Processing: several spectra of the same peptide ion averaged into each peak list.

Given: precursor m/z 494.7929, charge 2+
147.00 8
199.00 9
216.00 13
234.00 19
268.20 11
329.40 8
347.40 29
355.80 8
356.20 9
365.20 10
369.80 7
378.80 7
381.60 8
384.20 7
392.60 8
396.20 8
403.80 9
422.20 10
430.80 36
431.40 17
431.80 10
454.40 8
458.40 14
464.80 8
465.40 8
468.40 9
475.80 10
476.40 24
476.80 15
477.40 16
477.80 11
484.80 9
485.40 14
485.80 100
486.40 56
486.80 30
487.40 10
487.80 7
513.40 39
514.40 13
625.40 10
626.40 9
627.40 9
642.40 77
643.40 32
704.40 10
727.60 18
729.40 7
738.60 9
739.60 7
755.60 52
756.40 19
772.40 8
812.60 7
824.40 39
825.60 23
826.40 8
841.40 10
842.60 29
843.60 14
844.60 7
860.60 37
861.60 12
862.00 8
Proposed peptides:
1. KRVEELSK 99%
Calculated mass: 987.5713 Da
Cleavages seen: 6 of 7
Identified fragments:
485.80 p-H2O^2
642.40 b5
755.60 b6
513.40 b4
860.60 y7
430.80 y7^2
643.40 b5 iso1
347.40 y3
842.60 b7
476.40 y4
756.40 b6 iso1
727.60 a6
458.40 y4-H2O
514.40 b4 iso1
861.60 y7 iso1
268.20 b2-NH3
704.40 y6
625.40 b5-NH3
738.60 b6-NH3
329.40 y3-H2O

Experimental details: Species: Danio rerio. Precursors were fragmented using CID. The fragment scans are low resolution (about ±0.5 m/z).